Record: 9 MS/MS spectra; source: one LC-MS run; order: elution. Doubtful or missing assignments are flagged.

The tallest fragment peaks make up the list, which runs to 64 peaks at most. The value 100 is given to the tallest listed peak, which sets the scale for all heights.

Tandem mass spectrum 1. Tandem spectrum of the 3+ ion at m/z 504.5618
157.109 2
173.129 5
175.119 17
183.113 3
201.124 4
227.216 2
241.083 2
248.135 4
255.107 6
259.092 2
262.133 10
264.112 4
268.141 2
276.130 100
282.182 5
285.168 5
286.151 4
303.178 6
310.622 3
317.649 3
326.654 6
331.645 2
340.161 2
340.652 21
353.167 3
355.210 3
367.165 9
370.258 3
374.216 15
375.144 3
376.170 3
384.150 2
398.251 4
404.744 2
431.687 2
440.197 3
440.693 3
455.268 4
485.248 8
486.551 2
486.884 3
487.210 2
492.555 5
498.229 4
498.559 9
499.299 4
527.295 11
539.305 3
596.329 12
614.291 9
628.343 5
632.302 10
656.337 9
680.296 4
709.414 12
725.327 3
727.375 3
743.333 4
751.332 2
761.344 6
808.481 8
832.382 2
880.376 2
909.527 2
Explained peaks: 175.12 -> y1 +R, 303.18 -> y2 +Q, 374.22 -> y3 +A, 632.30 -> y5 +EE, 761.34 -> y6 +E, 832.38 -> y7 +A, 285.17 -> b2 +RQ, 398.25 -> b3 +L, 276.13 -> b4 2+ +E(+23.96), 680.30 -> b5 +E, 340.65 -> b5 2+, 751.33 -> b6 +A, 376.17 -> b6 2+, 880.38 -> b7 +E, 440.69 -> b7 2+, 157.11 -> y1-H2O, 286.15 -> y2-NH3, 485.25 -> y4-H2O, 614.29 -> y5-H2O, 743.33 -> y6-H2O, 268.14 -> b2-NH3, 331.65 -> b5-H2O 2+, 367.17 -> b6-H2O 2+, 431.69 -> b7-H2O 2+, 370.26 -> a3, 498.56 -> parent-H2O 3+, 241.08 -> internal-EE-H2O, 259.09 -> internal-EE
Candidate peptides:
1) RQLEEAEEEAQR with an aluminium ion in place of three protons (+23.958 Da) (unlocalised): 90%
Protein match: Myosin-9 isoform X1 (myh9b, A0AC58J082); Protein's organism: Danio rerio

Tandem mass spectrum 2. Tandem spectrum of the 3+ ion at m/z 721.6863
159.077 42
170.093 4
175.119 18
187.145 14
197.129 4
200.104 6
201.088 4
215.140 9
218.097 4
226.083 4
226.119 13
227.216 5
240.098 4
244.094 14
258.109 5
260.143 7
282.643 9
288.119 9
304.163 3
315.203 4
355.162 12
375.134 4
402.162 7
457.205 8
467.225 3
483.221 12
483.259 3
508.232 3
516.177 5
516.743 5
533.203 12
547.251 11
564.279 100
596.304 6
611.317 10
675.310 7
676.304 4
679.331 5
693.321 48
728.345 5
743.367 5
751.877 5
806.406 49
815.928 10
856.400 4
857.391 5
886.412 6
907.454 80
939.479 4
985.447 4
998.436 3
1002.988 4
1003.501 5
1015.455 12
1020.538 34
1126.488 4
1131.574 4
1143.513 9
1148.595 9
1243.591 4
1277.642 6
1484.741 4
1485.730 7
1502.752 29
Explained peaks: 175.12 -> y1 +R, 304.16 -> y2 +E, 467.23 -> y3 +Y, 564.28 -> y4 +P, 282.64 -> y4 2+, 693.32 -> y5 +E, 806.41 -> y6 +L, 907.45 -> y7 +T, 1020.54 -> y8 +L, 1148.60 -> y9 +Q, 1277.64 -> y10 +E, 1502.75 -> y12 +PQ, 751.88 -> y12 2+, 815.93 -> y13 2+ +K, 1002.99 -> y16 2+ +ENM, 159.08 -> b2 +SA, 288.12 -> b3 +E, 402.16 -> b4 +N, 533.20 -> b5 +M, 886.41 -> b8 +KPQ, 1015.46 -> b9 +E, 508.23 -> b9 2+, 1143.51 -> b10 +Q, 679.33 -> b12 2+ +LT, 547.25 -> y4-NH3, 675.31 -> y5-H2O, 1131.57 -> y9-NH3, 1484.74 -> y12-H2O, 1485.73 -> y12-NH3, 743.37 -> y12-NH3 2+, 516.18 -> b5-NH3, 998.44 -> b9-NH3, 1126.49 -> b10-NH3, 187.15 -> internal-LT-CO, 197.13 -> internal-LT-H2O, 201.09 -> internal-AE, 215.14 -> internal-LT, 226.08 -> internal-EN-H2O, 226.12 -> internal-PQ, 240.10 -> internal-QE-H2O, 244.09 -> internal-EN, 258.11 -> internal-QE, 260.14 -> internal-MK, 355.16 -> internal-PQE, 375.13 -> internal-ENM, 483.22 -> internal-PQEQ, 483.26 -> internal-KPQE, 596.30 -> internal-PQEQL
Candidate peptides:
1) SAENMKPQEQLTLEPYER: 99%
Chemical formula: C92H147N25O33S; Bond coverage: 15 of 17; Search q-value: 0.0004; Protein match: rRNA 2'-O-methyltransferase fibrillarin (fbl, Q7ZTZ4); Protein's organism: Danio rerio; Termini: one end was not made by the enzyme

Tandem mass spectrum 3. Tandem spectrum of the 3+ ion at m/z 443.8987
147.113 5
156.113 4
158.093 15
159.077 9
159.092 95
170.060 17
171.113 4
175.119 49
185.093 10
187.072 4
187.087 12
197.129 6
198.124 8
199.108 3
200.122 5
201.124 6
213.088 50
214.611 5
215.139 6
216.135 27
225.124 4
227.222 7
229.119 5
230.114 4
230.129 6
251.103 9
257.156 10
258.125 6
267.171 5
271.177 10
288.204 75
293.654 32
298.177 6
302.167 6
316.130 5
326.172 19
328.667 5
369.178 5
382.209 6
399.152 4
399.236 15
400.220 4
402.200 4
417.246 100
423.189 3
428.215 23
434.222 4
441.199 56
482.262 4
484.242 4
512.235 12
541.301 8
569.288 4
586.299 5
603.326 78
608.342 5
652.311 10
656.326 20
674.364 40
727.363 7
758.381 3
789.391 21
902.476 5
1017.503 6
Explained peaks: 175.12 -> y1 +R, 288.20 -> y2 +L, 417.25 -> y3 +E, 603.33 -> y4 +W, 302.17 -> y4 2+, 674.36 -> y5 +A, 789.39 -> y6 +D, 902.48 -> y7 +I, 1017.50 -> y8 +D, 216.14 -> b2 +SK, 428.22 -> b4 +PD, 214.61 -> b4 2+, 541.30 -> b5 +I, 656.33 -> b6 +D, 328.67 -> b6 2+, 727.36 -> b7 +A, 158.09 -> y1-NH3, 271.18 -> y2-NH3, 399.24 -> y3-H2O, 400.22 -> y3-NH3, 200.12 -> y3-H2O 2+, 586.30 -> y4-NH3, 293.65 -> y4-NH3 2+, 198.12 -> b2-H2O, 199.11 -> b2-NH3, 569.29 -> b10-H2O 2+, 159.08 -> internal-DA-CO, 185.09 -> internal-PD-CO, 187.07 -> internal-DA, 201.12 -> internal-DI-CO, 213.09 -> internal-PD, 229.12 -> internal-DI, 230.13 -> internal-AW-CO, 258.13 -> internal-AW, 316.13 -> internal-WE, 326.17 -> internal-PDI, 441.20 -> internal-PDID, 512.24 -> internal-PDIDA, 159.09 -> imm. W
Candidate peptides:
1) SKPDIDAWELR: 80%
2) SKPDLDAWELR: 20%
These differ only by I and L, which have the same mass.

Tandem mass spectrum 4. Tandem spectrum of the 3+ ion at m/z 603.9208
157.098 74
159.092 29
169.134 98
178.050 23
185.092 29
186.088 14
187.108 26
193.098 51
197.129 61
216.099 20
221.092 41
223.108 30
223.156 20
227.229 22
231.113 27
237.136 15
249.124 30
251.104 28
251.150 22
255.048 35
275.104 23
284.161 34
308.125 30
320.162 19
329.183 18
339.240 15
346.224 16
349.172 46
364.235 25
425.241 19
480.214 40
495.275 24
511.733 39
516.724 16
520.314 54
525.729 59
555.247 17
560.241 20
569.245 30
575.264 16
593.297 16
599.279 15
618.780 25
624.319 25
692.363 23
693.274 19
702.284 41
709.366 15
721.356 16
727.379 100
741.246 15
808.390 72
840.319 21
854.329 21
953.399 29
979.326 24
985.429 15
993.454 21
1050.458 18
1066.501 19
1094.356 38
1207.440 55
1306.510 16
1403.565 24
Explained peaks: 255.05 -> y2 +SC[+45.9877], 693.27 -> y6, 979.33 -> y8 +C[+45.9877]H, 1094.36 -> y9 +D, 1207.44 -> y10 +L, 1306.51 -> y11 +V, 1403.57 -> y12 +P, 702.28 -> y12 2+, 157.10 -> b2 +VG, 320.16 -> b3 +Y
Candidate peptides:
1) VGYSPVLDC[+45.9877]HTTHVSC[+45.9877]: 90%
Protein match: Elongation factor 1-alpha (eef1a1l3, Q7ZWA1); Protein's organism: Danio rerio

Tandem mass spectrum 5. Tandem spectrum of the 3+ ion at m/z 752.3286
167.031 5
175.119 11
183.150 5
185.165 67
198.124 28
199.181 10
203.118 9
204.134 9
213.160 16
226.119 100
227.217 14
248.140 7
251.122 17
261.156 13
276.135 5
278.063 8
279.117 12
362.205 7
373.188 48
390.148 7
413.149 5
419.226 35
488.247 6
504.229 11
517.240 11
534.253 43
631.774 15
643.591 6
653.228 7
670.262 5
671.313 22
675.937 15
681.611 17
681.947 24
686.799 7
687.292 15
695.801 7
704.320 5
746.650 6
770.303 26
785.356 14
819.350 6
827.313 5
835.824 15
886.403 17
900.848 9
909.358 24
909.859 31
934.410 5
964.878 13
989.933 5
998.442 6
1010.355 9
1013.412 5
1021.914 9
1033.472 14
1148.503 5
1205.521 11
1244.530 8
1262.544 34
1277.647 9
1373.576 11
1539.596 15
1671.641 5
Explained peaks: 204.13 -> y2 +GK, 261.16 -> y3 +G, 362.21 -> y4 +T, 419.23 -> y5 +G, 534.25 -> y6 +N[+0.9840], 671.31 -> y7 +H, 785.36 -> y8 +N, 886.40 -> y9 +T, 1033.47 -> y10 +F, 517.24 -> y10 2+, 1148.50 -> y11 +D, 1205.52 -> y12 +G, 1262.54 -> y13 +G, 631.77 -> y13 2+, 695.80 -> y14 2+ +Q, 1539.60 -> y15 +C[+45.9877], 770.30 -> y15 2+, 835.82 -> y16 2+ +M, 909.36 -> y17 2+ +F, 1021.91 -> y19 2+ +PQ, 681.61 -> y19 3+, 213.16 -> b2 +VI, 1244.53 -> y13-H2O, 1373.58 -> y14-NH3, 686.80 -> y14-H2O 2+, 687.29 -> y14-NH3 2+, 827.31 -> y16-NH3 2+, 900.85 -> y17-NH3 2+, 964.88 -> y18-NH3 2+, 185.17 -> a2, 746.65 -> parent-NH3 3+, 198.12 -> internal-PQ-CO, 226.12 -> internal-PQ, 248.14 -> internal-QF-CO, 251.12 -> internal-FM-CO, 276.14 -> internal-QF, 278.06 -> internal-C[+45.9877]Q, 279.12 -> internal-FM, 373.19 -> internal-PQF, 504.23 -> internal-PQFM, 653.23 -> internal-PQFMC[+45.9877], 681.95 -> y19 3+ 13C, 909.86 -> y17 2+ 13C
Candidate peptides:
1) VIPQFMC[+45.9877]QGGDFTNHN[+0.9840]GTGGK: 90%

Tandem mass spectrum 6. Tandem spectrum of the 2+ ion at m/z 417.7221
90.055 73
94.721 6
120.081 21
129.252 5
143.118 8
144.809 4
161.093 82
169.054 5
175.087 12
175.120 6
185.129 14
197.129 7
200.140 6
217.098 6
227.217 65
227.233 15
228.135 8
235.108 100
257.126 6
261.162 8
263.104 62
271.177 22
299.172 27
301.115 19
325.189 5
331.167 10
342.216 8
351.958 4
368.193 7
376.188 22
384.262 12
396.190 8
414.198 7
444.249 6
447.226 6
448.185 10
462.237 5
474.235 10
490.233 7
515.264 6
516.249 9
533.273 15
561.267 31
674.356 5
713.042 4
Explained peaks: 90.06 -> y1 +A, 161.09 -> y2 +A, 263.10 -> b2 +DF, 376.19 -> b3 +L, 447.23 -> b4 +A, 561.27 -> b6 +GG, 674.36 -> b7 +I, 235.11 -> a2, 533.27 -> a6, 185.13 -> internal-LA, 228.14 -> internal-GGI, 261.16 -> internal-FL, 299.17 -> internal-LAGG, 120.08 -> imm. F
Candidate peptides:
1) DFLAGGIAA: 99%
Chemical formula: C38H59N9O12; Bond coverage: 6 of 8; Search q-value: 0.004; Protein match: ADP/ATP translocase (slc25a5, Q8JHI0); Protein's organism: Danio rerio; Termini: one end was not made by the enzyme

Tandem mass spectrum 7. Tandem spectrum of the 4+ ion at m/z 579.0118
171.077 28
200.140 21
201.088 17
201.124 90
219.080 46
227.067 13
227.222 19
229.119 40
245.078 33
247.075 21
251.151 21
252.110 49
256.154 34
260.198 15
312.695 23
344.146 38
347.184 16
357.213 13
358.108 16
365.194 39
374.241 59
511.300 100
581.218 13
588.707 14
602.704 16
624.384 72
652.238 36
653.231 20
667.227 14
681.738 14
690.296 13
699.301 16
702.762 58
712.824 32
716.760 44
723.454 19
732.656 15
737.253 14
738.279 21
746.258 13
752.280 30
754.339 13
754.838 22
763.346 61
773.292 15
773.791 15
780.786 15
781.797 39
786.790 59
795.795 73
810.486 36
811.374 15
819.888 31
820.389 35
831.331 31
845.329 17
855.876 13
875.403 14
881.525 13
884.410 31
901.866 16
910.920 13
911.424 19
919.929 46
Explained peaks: 260.20 -> y2 +LK, 374.24 -> y3 +N, 511.30 -> y4 +H, 256.15 -> y4 2+, 624.38 -> y5 +L, 312.70 -> y5 2+, 723.45 -> y6 +V, 810.49 -> y7 +S, 881.53 -> y8 +A, 712.82 -> y12 2+, 763.35 -> y13 2+ +T, 819.89 -> y14 2+ +L, 884.41 -> y15 2+ +E, 919.93 -> y16 2+ +A, 229.12 -> b2 +VE, 344.15 -> b3 +D, 357.21 -> y3-NH3, 754.34 -> y13-H2O 2+, 754.84 -> y13-NH3 2+, 811.37 -> y14-NH3 2+, 875.40 -> y15-H2O 2+, 910.92 -> y16-H2O 2+, 201.12 -> a2, 201.09 -> internal-AE, 219.08 -> internal-DM-CO, 227.07 -> internal-ED-H2O, 245.08 -> internal-ED, 247.08 -> internal-DM, 251.15 -> internal-LH, 252.11 -> internal-HN, 365.19 -> internal-LHN, 820.39 -> y14 2+ 13C, 911.42 -> y16-H2O 2+ 13C
Candidate peptides:
1) VEDMAELTC(+45.99)LNEASVLHNLK with a calcium ion in place of two protons (+37.947 Da); the site is not settled: 40%
2) other: 60%

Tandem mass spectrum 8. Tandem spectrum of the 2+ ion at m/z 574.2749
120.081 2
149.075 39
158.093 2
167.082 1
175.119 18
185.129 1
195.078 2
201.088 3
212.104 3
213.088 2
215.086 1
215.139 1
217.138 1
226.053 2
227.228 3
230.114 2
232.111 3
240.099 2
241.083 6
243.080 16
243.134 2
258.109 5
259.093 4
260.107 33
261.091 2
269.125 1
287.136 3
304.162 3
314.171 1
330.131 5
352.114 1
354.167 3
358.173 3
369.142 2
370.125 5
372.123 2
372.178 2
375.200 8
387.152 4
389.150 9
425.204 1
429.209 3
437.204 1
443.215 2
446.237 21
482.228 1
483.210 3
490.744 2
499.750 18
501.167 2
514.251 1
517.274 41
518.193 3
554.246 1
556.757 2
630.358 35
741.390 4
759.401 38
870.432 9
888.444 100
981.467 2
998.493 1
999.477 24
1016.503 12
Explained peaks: 175.12 -> y1 +R, 304.16 -> y2 +E, 375.20 -> y3 +A, 446.24 -> y4 +A, 517.27 -> y5 +A, 630.36 -> y6 +L, 759.40 -> y7 +E, 888.44 -> y8 +E, 1016.50 -> y9 +Q, 260.11 -> b2 +MQ, 389.15 -> b3 +E, 518.19 -> b4 +E, 158.09 -> y1-NH3, 287.14 -> y2-NH3, 358.17 -> y3-NH3, 429.21 -> y4-NH3, 741.39 -> y7-H2O, 870.43 -> y8-H2O, 998.49 -> y9-H2O, 999.48 -> y9-NH3, 499.75 -> y9-H2O 2+, 243.08 -> b2-NH3, 372.12 -> b3-NH3, 501.17 -> b4-NH3, 232.11 -> a2, 185.13 -> internal-LA, 201.09 -> internal-AE, 215.14 -> internal-EL-CO, 230.11 -> internal-QE-CO, 240.10 -> internal-QE-H2O, 241.08 -> internal-EE-H2O, 243.13 -> internal-EL, 258.11 -> internal-QE, 259.09 -> internal-EE, 314.17 -> internal-ELA, 354.17 -> internal-EEL-H2O, 369.14 -> internal-QEE-H2O, 372.18 -> internal-EEL, 387.15 -> internal-QEE, 443.22 -> internal-EELA
Candidate peptides:
1) MQEELAAAER: 99%
Chemical formula: C46H78N14O18S; Bond coverage: 9 of 9; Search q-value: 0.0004; Protein match: Myosin-9 isoform X1 (myh9b, A0AC58J082); Protein's organism: Danio rerio; Termini: one end was not made by the enzyme

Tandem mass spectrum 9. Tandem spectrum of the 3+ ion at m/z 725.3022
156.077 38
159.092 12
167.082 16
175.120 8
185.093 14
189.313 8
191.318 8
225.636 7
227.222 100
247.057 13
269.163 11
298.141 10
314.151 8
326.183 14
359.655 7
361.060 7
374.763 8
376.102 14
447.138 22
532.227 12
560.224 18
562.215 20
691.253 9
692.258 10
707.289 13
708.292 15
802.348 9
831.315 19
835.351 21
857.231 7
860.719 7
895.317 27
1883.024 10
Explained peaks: 156.08 -> y1 +H, 269.16 -> y2 +I, 326.18 -> y3 +G, 562.22 -> y5 +SC[+45.9877], 691.25 -> y6 +E, 895.32 -> y8 +GM[+15.9949], 247.06 -> b2 +C[+45.9877]P, 376.10 -> b3 +E, 447.14 -> b4 +A, 560.22 -> b5 +L, 707.29 -> b6 +F, 835.35 -> b7 +Q, 831.32 -> y8-CH4SO, 532.23 -> a5, 167.08 -> internal-PS-H2O, 185.09 -> internal-PS, 298.14 -> internal-PEA
Candidate peptides:
1) C[+45.9877]PEALFQPSFLGM[+15.9949]ESC[+45.9877]GIH: 90%

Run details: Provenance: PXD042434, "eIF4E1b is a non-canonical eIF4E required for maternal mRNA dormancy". Organism: Danio rerio. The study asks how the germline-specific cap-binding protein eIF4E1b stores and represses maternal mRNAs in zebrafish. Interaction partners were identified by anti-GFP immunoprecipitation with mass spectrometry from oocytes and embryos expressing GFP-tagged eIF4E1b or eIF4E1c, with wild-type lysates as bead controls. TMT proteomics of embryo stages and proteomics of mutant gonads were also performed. Proteolysis: trypsin. Precursors were fragmented using HCD.